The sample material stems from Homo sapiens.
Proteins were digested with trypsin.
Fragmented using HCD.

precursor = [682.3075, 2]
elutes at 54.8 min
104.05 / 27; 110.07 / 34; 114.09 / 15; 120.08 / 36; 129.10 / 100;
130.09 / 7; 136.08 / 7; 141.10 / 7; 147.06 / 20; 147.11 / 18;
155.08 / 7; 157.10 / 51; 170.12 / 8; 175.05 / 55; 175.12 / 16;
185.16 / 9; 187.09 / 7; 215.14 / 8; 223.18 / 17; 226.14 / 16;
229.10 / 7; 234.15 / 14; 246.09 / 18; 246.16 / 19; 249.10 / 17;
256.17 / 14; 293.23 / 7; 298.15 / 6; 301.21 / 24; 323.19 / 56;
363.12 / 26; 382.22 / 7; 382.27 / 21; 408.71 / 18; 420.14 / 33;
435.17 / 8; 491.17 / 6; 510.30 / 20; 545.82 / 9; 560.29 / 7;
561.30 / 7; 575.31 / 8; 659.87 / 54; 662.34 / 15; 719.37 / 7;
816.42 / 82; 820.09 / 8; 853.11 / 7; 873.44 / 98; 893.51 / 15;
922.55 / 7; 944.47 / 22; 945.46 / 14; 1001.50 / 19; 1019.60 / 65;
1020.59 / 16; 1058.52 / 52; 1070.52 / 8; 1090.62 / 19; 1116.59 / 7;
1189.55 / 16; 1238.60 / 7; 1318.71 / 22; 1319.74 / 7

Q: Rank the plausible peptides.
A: (+43.01)-MMGGAGPGSSLEAR (99%)

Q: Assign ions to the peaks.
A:
Imm-M	104.05
a1	147.06
b1	175.05
y1	175.12
int. MGG	246.09
y2	246.16
b3	363.12
y8 2+	408.71
b4	420.14
b5	491.17
y5	575.31
y6	662.34
y7	719.37
y8	816.42
y9	873.44
y10	944.47
y11	1001.50
y12	1058.52
y13	1189.55

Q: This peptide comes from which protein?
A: Protein Wiz (WIZ, O95785), residues 1113 to 1126.

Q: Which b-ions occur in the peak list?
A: b1, b3, b4 and b5.

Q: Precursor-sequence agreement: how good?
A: The m/z calculates to 682.3083, so the error is -1.2 ppm.

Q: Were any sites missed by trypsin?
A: There are none.